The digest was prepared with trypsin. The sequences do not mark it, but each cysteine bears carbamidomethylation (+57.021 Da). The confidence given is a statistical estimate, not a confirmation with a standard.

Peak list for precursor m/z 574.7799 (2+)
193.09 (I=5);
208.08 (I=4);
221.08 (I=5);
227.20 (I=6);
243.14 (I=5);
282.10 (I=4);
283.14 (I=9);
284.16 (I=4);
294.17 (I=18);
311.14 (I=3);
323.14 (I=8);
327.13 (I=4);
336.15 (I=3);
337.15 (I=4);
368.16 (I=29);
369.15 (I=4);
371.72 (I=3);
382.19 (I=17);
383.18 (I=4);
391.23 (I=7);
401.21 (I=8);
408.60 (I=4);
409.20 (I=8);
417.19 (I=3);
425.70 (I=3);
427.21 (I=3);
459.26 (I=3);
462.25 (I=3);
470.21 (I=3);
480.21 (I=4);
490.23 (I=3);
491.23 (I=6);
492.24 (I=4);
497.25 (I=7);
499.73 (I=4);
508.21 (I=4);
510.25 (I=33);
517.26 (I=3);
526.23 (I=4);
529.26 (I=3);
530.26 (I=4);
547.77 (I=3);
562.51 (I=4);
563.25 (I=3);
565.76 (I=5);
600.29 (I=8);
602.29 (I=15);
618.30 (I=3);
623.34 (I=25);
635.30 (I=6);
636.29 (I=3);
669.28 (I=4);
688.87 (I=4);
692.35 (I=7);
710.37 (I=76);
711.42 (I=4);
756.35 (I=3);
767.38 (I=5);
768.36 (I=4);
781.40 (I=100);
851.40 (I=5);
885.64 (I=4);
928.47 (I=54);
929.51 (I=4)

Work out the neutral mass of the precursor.
Result 1147.545 Da; calc: (m/z − 1.00728) × 2.

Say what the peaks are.
409.20 is y3 +DFK | 510.25 is y4 +T | 623.34 is y5 +I | 710.37 is y6 +S | 781.40 is y7 +A | 928.47 is y8 +F | 368.16 is b3 +GYF | 526.23 is b5 +AS | 492.24 is y4-18 | 692.35 is y6-18 | 508.21 is b5-18 | 311.14 is YF internal | 417.19 is SITD internal

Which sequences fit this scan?
GYFASITDFK
ID confidence: 0.99
Close rivals: none found

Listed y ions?
y3, y4, y5, y6, y7 and y8.